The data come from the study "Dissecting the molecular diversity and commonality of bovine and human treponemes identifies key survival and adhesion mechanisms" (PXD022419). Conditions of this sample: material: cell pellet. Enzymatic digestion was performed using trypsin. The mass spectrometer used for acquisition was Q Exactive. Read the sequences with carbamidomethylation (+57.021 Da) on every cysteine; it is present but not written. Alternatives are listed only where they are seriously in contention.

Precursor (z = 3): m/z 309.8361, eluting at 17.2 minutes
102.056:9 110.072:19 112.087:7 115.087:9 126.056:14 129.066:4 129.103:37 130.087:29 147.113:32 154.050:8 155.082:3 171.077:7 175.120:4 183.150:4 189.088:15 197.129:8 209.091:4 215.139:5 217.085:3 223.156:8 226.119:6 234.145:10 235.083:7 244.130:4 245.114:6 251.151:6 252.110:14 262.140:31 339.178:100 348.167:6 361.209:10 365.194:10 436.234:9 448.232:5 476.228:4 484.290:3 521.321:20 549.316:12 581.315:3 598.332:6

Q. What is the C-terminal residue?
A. Lysine [K].

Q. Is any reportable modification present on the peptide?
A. No, none.

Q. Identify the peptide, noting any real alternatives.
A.
1. SELNHISK - very high

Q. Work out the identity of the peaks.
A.
129.103	y1-H2O
147.113	y1
130.087	y1-NH3
110.072	imm. H
189.088	a2
365.194	internal LNH
234.145	y2
102.056	imm. E
598.332	y5
484.290	y4
217.085	b2

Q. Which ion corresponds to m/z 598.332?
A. Assignment for m/z 598.332: y5, i.e. the last 5 residues (NHISK), charge 1+.

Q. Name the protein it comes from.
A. Uncharacterized protein (HMPREF9195_00429, A0AA87NTM1, Treponema medium), residues 149 to 156.

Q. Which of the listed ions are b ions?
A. b2.